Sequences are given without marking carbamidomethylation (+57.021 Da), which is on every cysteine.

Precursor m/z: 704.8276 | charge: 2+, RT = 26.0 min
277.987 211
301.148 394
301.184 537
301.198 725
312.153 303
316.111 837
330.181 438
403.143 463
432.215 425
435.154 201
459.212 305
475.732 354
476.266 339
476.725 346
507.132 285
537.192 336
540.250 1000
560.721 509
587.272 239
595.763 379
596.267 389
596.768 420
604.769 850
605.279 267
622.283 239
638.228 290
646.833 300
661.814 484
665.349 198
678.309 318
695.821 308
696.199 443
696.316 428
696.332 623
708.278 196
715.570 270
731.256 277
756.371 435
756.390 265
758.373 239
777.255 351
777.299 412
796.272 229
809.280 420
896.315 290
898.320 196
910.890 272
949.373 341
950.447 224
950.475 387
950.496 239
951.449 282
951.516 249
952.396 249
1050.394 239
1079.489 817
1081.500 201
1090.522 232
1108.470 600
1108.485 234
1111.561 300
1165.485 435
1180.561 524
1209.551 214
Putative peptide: SLEEGHY[Phospho]VIGPK
Confidence: 99%
Chemical formula: C60H94N15O22P; Monoisotopic mass: 1407.6435 Da; Intensity explained: 37%; Cleavages seen: 7 of 11; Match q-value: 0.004; Taxon: Homo sapiens; Order not shown by the fragments: S1-L2, G5-H6, V8-I9, P11-K12
Labelled peaks: y3 = 301.184 | y6 = 756.371 | y8 = 950.447 | y8++ = 475.732 | y9 = 1079.489 | y9++ = 540.250 | y10++ = 604.769 | b4 = 459.212 | b7 = 896.315 | b9 = 1108.470 | b10 = 1165.485 | y10-H2O++ = 595.763 | y10-NH3++ = 596.267 | b3-H2O = 312.153 | precursor-H2O++ = 695.821 | precursor-NH3++ = 696.316 | EEG internal = 316.111 | y10-NH3++ 13C = 596.768

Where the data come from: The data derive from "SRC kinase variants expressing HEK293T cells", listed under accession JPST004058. The sample under study is from Homo sapiens. Recorded for this sample: strain: HEK293T; material: cell lysate; extract: TiO2 phosphopeptide enrichment. The sample was digested using trypsin.